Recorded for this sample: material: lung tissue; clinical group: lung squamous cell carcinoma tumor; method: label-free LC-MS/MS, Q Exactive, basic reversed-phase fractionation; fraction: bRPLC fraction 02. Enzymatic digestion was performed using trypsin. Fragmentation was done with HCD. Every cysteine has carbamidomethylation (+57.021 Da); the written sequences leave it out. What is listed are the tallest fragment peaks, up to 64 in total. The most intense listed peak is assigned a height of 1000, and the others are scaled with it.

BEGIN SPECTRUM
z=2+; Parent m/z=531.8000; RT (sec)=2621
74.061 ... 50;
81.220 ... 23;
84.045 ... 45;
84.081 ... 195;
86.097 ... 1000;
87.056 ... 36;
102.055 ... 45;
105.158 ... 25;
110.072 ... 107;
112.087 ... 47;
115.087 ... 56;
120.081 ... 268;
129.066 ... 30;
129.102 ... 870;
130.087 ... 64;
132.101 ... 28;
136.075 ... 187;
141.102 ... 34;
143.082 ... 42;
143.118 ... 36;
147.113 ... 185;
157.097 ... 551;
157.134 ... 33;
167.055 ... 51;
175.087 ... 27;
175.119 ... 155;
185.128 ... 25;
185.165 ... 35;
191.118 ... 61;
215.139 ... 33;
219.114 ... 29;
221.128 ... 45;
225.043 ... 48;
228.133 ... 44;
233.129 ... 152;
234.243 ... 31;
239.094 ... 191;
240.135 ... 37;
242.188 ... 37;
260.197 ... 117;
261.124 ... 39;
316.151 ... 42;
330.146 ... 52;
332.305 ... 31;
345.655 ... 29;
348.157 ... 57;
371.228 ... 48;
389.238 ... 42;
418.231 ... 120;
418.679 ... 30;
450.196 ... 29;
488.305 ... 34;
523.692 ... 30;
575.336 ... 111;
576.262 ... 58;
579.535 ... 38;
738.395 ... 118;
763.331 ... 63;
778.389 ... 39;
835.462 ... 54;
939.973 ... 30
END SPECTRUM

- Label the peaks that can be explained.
  147.113 y1; 260.197 y2; 389.238 y3; 488.305 y4; 575.336 y5; 738.395 y6; 835.462 y7; 418.231 y7^2; 157.097 b1; 228.133 b2; 130.087 y1-17; 242.188 y2-18; 371.228 y3-18; 129.102 a1; 233.129 internal PY-28; 261.124 internal PY; 316.151 internal SVE; 330.146 internal PYS-18; 348.157 internal PYS; 576.262 internal PYSVE; 84.045 imm. E-18; 84.081 imm. K-17; 86.097 imm. L/I; 102.055 imm. E; 136.075 imm. Y

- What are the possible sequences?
  [Carbamyl]-IAPYSVEIK (good, 90%)

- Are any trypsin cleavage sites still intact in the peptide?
  None were missed.

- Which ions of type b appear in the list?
  b1 and b2.